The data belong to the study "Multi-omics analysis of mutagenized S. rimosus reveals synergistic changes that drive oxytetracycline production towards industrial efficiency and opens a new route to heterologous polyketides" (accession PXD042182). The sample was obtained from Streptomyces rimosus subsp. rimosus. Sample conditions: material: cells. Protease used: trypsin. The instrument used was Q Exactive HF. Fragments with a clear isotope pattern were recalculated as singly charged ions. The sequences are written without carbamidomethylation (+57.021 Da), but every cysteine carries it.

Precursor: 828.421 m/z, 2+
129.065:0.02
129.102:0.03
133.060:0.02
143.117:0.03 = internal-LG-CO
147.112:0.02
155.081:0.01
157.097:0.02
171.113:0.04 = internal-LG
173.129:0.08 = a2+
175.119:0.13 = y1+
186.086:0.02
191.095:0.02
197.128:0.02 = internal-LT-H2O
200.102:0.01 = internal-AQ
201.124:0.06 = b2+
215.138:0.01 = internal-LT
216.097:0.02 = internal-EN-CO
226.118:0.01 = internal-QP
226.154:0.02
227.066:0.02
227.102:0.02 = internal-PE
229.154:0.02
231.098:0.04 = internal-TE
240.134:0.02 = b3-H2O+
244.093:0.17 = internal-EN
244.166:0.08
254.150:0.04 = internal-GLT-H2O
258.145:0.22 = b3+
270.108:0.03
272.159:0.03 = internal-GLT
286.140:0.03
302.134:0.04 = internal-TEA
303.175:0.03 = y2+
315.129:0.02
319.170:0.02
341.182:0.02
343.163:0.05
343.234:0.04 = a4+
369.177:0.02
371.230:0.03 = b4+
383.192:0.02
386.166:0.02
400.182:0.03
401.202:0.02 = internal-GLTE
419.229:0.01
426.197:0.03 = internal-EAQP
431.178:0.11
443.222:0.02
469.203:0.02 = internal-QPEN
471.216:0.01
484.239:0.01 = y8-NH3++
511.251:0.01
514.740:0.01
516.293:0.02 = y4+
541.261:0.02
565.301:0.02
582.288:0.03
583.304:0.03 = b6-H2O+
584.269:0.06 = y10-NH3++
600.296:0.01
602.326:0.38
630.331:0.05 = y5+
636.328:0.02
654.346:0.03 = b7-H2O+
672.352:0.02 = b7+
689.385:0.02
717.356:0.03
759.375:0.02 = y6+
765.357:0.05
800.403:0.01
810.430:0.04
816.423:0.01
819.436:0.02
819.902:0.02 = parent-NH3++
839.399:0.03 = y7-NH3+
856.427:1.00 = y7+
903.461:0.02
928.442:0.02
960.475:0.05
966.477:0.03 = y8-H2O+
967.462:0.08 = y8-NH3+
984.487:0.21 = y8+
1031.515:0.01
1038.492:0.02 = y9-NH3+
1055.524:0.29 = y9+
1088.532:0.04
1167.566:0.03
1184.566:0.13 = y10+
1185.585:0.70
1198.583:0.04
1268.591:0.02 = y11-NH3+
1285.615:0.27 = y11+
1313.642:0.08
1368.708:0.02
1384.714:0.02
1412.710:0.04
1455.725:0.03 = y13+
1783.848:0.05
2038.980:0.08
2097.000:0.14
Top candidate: SLGLTEAQPENNVQR (99%)
Modified residues: none; Formula: C68H114N22O26; Calculated monoisotopic mass: 1654.8275 Da; Intensity explained: 56%; Backbone bonds with an ion: 12 of 14; From protein: Methylmalonyl-CoA mutase (scpA1, A0ABY3YWQ3); Species: Streptomyces rimosus; Cleavage: one end was not made by the enzyme